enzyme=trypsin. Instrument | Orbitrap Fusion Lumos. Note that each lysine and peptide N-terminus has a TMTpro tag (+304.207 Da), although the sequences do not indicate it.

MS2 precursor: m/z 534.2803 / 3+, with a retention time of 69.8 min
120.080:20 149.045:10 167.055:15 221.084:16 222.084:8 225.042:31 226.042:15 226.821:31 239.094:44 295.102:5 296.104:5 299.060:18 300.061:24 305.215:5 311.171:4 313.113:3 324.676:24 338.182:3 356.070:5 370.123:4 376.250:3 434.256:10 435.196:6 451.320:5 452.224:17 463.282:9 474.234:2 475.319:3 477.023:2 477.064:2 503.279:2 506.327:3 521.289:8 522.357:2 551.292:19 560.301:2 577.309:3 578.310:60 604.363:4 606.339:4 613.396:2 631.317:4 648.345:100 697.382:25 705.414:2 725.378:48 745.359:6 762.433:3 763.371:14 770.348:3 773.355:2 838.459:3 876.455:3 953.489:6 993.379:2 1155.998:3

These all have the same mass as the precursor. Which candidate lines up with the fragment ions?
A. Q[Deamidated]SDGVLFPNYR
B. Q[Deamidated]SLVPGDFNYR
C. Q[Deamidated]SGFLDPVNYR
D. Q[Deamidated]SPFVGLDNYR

C, which is Q[Deamidated]SGFLDPVNYR. b and y ions that find a matching peak: 4 for A, 4 for B, 13 for C and 4 for D.

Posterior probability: 0.99
Fragment assignments:
mz,ion
120.080,immonium F
305.215,whole tag
311.171,internal-PVN
324.676,y5²⁺
338.182,y2
434.256,b1
435.196,y3-NH3
452.224,y3
474.234,internal-PVNY
503.279,b2-H2O
521.289,b2
551.292,y4
560.301,b3-H2O
578.310,b3
631.317,y5-NH3
648.345,y5
697.382,a4
725.378,b4
745.359,y6-H2O
763.371,y6
838.459,b5
876.455,y7
953.489,b6